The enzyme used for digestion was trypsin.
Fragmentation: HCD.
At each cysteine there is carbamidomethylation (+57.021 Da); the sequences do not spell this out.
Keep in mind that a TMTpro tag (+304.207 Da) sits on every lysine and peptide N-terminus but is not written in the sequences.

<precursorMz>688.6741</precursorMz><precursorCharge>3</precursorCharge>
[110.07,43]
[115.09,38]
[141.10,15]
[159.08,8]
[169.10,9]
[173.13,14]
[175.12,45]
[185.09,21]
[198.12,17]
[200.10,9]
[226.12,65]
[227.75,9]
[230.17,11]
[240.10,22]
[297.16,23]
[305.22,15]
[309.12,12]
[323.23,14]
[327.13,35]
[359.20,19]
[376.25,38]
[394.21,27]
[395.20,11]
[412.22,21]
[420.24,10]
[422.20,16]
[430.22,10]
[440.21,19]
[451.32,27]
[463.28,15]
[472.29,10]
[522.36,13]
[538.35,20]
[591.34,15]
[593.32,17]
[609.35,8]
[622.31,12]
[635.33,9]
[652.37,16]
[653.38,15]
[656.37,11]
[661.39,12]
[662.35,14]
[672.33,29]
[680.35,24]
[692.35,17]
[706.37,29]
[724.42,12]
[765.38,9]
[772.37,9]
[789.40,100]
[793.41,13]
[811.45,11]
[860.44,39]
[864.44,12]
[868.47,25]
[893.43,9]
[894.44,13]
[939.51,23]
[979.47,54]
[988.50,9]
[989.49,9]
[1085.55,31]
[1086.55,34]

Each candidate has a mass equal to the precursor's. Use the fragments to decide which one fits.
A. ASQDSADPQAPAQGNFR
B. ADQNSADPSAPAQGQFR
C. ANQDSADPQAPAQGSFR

Chosen: A (ASQDSADPQAPAQGNFR).

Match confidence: confident, 99%
What each peak is:
y1: 175.12
int PQA: 297.16
intact tag: 305.22
b1: 376.25
int PQAP: 394.21
y7^2+: 395.20
b2: 463.28
b3: 591.34
y6: 692.35
b4: 706.37
y7-NH3: 772.37
y7: 789.40
b5: 793.41
y8: 860.44
b6: 864.44
b7: 979.47
y9: 988.50
y9 13C: 989.49
y10: 1085.55
y10 13C: 1086.55